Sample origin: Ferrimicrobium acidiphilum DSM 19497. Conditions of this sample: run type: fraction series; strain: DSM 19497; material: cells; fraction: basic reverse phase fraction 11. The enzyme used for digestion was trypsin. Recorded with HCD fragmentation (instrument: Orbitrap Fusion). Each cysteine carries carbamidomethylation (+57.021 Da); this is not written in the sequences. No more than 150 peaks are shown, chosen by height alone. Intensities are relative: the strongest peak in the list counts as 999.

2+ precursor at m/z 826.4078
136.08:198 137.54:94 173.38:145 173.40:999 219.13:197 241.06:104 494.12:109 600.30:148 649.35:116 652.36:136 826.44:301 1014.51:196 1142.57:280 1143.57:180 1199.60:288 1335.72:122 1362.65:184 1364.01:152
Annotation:
y2 +SL 219.13
b9 1014.51
b10 +Q 1142.57
b11 +G 1199.60
b11^2 600.30
b12 +Y 1362.65
imm Y 136.08
b10+i 1143.57
Best candidate: NVFTHTNSIQGYASL (90%)
Chemical formula: C73H110N20O24
Theoretical neutral mass: 1650.8002 Da
Explained intensity: 42%
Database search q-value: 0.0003
Source protein: Bacterial membrane protein YfhO (FEAC_03120, A0A0D8FXK0)
Position in protein: 556-570
Precursor neutral mass: 1650.801 Da
Termini: one end was not made by the enzyme